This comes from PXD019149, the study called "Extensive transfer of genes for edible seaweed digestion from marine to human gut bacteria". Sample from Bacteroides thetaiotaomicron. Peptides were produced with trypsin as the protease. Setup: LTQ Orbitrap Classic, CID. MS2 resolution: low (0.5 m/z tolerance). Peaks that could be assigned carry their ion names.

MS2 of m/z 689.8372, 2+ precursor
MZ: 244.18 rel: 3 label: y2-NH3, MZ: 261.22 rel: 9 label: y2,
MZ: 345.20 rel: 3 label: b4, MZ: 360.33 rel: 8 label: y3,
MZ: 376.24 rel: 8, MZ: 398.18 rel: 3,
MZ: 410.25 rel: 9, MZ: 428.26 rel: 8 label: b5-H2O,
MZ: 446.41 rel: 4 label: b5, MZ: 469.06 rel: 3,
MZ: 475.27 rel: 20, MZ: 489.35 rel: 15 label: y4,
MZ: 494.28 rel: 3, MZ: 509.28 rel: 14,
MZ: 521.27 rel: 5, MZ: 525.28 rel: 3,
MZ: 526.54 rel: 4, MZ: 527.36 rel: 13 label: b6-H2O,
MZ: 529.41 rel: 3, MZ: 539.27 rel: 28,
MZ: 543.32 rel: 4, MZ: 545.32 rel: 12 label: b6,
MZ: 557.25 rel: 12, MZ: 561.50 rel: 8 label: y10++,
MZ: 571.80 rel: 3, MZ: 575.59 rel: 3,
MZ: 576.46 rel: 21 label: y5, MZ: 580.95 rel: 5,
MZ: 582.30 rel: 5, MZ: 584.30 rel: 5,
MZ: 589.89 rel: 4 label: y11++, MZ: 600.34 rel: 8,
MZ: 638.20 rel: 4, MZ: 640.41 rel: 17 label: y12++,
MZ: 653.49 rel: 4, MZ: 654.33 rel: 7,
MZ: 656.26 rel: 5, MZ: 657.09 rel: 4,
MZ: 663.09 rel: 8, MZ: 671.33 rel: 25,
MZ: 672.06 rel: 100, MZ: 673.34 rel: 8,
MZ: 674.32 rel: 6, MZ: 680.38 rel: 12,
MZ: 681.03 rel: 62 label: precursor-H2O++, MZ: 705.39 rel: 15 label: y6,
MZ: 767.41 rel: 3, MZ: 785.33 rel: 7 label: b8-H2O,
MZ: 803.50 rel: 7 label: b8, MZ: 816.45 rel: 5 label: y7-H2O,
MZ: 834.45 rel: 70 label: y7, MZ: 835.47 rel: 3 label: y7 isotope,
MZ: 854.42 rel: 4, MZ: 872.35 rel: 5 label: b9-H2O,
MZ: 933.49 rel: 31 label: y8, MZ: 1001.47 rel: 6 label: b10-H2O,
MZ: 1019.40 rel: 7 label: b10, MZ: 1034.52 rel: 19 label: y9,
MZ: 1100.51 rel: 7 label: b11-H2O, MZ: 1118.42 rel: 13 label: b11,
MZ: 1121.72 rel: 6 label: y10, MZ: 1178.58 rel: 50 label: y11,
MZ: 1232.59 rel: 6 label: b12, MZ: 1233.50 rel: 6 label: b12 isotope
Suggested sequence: VTGSTVEESEVNK, probability 99%
Chemical formula: C56H95N15O25
Calculated monoisotopic mass: 1377.6624 Da
Matched intensity: 57%
Bond coverage: 12 of 12
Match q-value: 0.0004
Measured neutral mass: 1377.660 Da
Residues whose order the peaks leave open: none